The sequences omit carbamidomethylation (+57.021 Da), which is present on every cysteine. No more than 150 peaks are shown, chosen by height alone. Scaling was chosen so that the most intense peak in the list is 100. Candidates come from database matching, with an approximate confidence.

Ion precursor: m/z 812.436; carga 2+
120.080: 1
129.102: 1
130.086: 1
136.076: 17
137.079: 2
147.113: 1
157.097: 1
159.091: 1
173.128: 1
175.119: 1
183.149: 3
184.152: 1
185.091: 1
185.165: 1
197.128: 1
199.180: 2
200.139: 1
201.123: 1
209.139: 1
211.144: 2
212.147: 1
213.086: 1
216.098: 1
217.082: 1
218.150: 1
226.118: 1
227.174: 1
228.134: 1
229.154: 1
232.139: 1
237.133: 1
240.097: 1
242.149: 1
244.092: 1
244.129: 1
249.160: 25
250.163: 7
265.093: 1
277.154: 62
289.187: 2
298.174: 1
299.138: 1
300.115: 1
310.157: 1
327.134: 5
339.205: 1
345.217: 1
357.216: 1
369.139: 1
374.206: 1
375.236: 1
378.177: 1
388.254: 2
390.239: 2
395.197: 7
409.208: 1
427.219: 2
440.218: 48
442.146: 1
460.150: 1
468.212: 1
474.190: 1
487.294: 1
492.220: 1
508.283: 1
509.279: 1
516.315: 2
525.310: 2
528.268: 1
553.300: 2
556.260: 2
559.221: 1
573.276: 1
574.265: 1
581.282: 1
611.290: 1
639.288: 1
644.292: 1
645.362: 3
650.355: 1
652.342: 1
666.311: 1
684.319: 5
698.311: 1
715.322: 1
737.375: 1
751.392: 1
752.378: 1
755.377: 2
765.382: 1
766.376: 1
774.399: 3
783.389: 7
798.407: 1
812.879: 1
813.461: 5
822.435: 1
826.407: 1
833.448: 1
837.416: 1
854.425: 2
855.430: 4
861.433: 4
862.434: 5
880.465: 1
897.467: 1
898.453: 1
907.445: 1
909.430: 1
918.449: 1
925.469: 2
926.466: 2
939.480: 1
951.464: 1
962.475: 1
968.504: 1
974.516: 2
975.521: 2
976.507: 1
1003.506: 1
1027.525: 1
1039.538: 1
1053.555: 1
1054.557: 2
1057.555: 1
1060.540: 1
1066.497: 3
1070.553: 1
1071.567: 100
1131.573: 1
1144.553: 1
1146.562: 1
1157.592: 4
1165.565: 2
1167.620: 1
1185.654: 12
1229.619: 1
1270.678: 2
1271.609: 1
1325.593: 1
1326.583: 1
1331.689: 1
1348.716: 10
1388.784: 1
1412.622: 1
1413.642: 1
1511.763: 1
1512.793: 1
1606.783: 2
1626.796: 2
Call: IYYLPLSEEQVAAK (very high)
Mods: none
Formula: C76H118N16O23
Calculated monoisotopic mass: 1622.8556 Da
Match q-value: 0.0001
Neutral mass: 1622.857 Da
Peak identities:
- y10, 1071.57
- b2, 277.15
- b3, 440.22
- a2, 249.16
- imm Y, 136.08
- a2 isotope, 250.16
- int YY, 327.13
- int PLSEEQ, 684.32
- y8, 861.43
- int LP-CO, 183.15
- y6, 645.36
- y7, 774.40
- a4, 525.31
- int PLSEE, 556.26
- int LP, 211.14
- imm Y isotope, 137.08
- y3, 289.19
- y5, 516.32
- int PLSE, 427.22
- y4, 388.25
- b4, 553.30
- y9, 974.52
- y1, 147.11
- y1-H2O, 129.10
- int YY-CO, 299.14
- y2, 218.15
- int PLS, 298.17
- y10-H2O, 1053.56
- y2-NH3, 201.12
- y1-NH3, 130.09
- int YLP, 374.21
- int LP-CO isotope, 184.15
- b5, 650.36
- int LP isotope, 212.15
- y11-NH3, 1167.62
- int QV, 228.13
- y2-H2O, 200.14
- int VAA, 242.15
- int YLPL, 487.29
- int SE, 217.08

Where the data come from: The sample was sourced from Arabidopsis thaliana. Sample details: strain: Col-0; material: root; treatment: biotin 150 µM, 1 h; extract: streptavidin pull-down of biotinylated proteins. Proteolysis: trypsin. These spectra were measured on Q Exactive HF. Peaks come from MaxQuant's processed lists, in which most multiply charged fragments are given as 1+.